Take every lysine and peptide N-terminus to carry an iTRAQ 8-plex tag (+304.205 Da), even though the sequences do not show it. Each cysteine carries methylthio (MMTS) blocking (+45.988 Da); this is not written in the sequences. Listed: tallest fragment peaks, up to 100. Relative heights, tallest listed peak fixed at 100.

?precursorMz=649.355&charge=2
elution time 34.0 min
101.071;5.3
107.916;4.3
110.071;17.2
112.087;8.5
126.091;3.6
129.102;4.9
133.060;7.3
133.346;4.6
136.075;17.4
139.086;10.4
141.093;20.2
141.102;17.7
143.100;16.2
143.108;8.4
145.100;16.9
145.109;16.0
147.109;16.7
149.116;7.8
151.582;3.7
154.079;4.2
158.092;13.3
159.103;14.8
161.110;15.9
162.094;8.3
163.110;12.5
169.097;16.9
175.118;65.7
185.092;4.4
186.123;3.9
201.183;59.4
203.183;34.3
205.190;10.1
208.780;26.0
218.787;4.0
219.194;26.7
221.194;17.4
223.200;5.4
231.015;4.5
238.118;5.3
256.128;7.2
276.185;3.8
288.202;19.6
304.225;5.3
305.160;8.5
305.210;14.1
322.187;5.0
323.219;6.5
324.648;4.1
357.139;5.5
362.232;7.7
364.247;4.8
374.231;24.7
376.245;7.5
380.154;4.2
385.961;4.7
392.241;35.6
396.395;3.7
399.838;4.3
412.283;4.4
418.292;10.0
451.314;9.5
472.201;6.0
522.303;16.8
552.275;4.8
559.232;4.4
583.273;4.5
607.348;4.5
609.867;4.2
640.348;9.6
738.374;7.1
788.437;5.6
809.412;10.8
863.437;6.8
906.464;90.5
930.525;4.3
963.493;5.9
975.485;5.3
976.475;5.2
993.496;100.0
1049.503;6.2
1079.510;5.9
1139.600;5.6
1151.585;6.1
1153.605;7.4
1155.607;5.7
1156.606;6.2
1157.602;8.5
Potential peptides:
* SPASESLFR (prob. 0.99)
PTMs: only the fixed ones
Molecular formula: C50[13C]7H92N15[15N]O18
Matched intensity: 28%
Backbone bonds with an ion: 7 of 8
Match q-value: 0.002
Order not shown by the fragments: S4-E5
Marked peaks:
112.087  Imm-R-NH3
158.092  y1-NH3
175.118  y1
238.118  internal PAS-H2O
256.128  internal PAS
305.160  y2-NH3
305.210  tag ion
322.187  y2
364.247  a1
392.241  b1
472.201  internal PASES
522.303  y4
640.348  parent-H2O(2+)
738.374  y6
809.412  y7
863.437  b6
906.464  y8

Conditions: Taxonomy: Triticum aestivum. Near-isogenic wheat lines differing at the drought tolerance QTL qDSI.4B.1 on chromosome 4BS (tolerant versus susceptible isolines) were grown under well-watered or drought stress conditions, and flag leaves were sampled 7 days after anthesis. Leaf proteomes were compared by iTRAQ 8-plex labelling to find proteins behind the tolerance, with three biological replicates. Sample conditions: strain: near-isogenic line pair qDSI.4B.1-8; material: flag leaf; time: 7 days after anthesis; fraction: 8. The peptides come from proteins digested with trypsin. Tandem mass spectra were obtained on Q Exactive HF.